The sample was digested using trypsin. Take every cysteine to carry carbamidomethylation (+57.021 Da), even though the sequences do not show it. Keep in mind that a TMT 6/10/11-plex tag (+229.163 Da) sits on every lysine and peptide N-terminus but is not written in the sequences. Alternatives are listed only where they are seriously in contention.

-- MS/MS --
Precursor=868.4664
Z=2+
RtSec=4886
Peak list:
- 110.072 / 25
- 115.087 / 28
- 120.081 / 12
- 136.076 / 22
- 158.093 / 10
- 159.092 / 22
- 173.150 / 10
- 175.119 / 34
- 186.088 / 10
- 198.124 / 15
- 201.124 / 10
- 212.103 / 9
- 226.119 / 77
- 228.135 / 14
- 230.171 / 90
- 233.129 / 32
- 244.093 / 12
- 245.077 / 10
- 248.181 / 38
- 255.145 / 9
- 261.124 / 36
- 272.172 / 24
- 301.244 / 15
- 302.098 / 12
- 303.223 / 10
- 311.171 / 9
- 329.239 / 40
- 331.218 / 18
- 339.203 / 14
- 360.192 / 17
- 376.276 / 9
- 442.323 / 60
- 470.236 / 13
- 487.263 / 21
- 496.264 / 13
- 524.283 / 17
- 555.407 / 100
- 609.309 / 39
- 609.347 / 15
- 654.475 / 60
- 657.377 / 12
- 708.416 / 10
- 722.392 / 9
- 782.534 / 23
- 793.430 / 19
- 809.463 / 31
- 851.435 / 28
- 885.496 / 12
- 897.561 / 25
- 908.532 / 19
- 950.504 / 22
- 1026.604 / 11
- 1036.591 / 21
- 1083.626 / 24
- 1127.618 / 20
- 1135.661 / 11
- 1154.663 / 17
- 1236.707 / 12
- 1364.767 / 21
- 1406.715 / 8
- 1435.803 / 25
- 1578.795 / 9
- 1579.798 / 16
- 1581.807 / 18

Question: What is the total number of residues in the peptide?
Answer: It contains 13 residues.

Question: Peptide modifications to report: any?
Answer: No, none to report.

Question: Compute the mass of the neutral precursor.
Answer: 1734.918 Da, where the mass equals 2 times (m/z − 1.00728).

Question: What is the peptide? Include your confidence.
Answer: {"TYDIEVWLPSAGR": "99%"}

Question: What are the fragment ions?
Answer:
* 230.171 = cleaved tag
* 609.309 = b3
* 175.119 = y1
* 851.435 = b5
* 950.504 = b6
* 159.092 = immonium W
* 136.076 = immonium Y
* 487.263 = y5
* 1127.618 = y10
* 331.218 = b1
* 470.236 = y5-NH3
* 885.496 = y8
* 158.093 = y1-NH3
* 303.223 = a1
* 722.392 = b4
Another precursor seems to contribute: VLLVQDEGAPQIGQPYVAGATVQVTVLSHPR (4+), giving y2 272.172, b2 442.323, y4 496.264, b3 555.407, y5 609.347, b4 654.475, y6 708.416, b5 782.534, y7 809.463, b6 897.561, y8 908.532, b7 1026.604, y9 1036.591, b8 1083.626, y10 1135.661, b9 1154.663, y11 1236.707, y13 1364.767, y14 1435.803